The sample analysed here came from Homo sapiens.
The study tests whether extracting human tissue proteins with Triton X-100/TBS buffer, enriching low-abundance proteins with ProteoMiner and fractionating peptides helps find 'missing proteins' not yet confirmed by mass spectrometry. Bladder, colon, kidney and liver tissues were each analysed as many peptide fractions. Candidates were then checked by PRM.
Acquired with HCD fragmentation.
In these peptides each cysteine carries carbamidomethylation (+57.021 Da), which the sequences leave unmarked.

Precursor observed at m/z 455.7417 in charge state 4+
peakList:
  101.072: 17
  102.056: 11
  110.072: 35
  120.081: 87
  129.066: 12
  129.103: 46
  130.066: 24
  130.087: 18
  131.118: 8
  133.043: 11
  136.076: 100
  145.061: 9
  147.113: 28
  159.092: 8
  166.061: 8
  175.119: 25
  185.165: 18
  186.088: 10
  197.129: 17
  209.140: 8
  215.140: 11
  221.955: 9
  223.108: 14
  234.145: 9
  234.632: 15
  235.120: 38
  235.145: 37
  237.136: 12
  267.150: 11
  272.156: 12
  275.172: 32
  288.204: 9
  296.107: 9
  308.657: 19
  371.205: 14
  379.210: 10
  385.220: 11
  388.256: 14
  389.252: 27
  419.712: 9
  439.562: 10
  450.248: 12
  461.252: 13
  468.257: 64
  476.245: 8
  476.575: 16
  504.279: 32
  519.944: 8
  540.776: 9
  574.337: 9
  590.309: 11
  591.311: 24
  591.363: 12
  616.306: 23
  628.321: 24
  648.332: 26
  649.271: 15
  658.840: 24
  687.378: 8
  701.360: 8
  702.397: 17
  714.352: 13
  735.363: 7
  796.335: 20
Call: YVIQHVLEHGRPEDK (secure, 99%)
Elemental formula: C81H126N24O24 | Theoretical neutral mass: 1818.9377 Da | Error: +0.0 ppm | Bond coverage: 7 of 14 | Observed mass: 1818.938 Da | Residues the ladder does not order: Y1-V2, I3-Q4, L7-E8, G10-D14
What each peak is: 101.07 immonium Q | 102.06 immonium E | 110.07 immonium H | 129.10 y1-H2O | 130.09 y1-NH3 | 136.08 immonium Y | 147.11 y1 | 235.15 a2 | 379.21 int IQH | 419.71 y7++ | 439.56 y11+++ | 504.28 b4 | 519.94 y13+++ | 540.78 y9++ | 590.31 y10++ | 658.84 y11++ | 701.36 y6 | 714.35 y12-NH3++